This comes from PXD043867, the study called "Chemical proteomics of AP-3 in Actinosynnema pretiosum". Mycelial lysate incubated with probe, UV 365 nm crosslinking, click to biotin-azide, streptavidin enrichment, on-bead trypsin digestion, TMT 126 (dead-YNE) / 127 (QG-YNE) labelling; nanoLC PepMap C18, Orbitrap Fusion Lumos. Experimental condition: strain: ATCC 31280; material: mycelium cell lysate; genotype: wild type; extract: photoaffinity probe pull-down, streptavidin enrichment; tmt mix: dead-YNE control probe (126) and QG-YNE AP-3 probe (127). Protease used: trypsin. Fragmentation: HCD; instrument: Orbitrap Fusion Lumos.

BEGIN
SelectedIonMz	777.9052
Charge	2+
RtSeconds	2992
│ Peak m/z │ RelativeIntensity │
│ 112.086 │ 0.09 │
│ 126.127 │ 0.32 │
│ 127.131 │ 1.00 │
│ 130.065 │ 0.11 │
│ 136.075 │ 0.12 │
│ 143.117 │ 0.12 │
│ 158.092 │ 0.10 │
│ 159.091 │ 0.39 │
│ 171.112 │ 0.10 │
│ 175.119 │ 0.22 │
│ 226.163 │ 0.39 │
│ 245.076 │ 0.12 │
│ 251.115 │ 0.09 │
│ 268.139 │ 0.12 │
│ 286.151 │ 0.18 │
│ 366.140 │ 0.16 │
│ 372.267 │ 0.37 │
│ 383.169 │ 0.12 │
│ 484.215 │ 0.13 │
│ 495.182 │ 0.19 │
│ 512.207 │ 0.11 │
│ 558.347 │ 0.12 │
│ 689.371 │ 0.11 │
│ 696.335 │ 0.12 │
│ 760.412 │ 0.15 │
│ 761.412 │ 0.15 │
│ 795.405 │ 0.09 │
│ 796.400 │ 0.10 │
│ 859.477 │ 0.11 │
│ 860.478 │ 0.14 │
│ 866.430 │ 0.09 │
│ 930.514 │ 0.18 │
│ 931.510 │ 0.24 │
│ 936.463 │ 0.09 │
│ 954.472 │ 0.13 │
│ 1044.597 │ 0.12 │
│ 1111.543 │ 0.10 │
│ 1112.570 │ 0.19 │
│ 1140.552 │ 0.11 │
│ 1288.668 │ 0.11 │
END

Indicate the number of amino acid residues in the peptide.
14 residues long.

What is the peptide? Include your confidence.
* [Gln->pyro-Glu]-QRDELAVASWLAGR (99%)

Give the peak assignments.
y1 = 175.119, y6 = 689.371, y7 = 760.412, y8 = 859.477, y9 = 930.514, b2 = 268.139, b3 = 383.169, b4 = 512.207, b6 = 696.335, b7 = 795.405, b8 = 866.430, y1-NH3 = 158.092, y3-NH3 = 286.151, b2-NH3 = 251.115, b3-NH3 = 366.140, b4-NH3 = 495.182, a4 = 484.215, imm R-NH3 = 112.086, imm W = 159.091

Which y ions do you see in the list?
y1, y6, y7, y8 and y9.

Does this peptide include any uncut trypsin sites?
Missed cleavages: 1; C-terminal to R2.

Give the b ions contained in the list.
b2, b3, b4, b6, b7 and b8.

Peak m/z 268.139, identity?
m/z 268.139 is due to b2, that is, the first 2 residues (QR), charge 1+.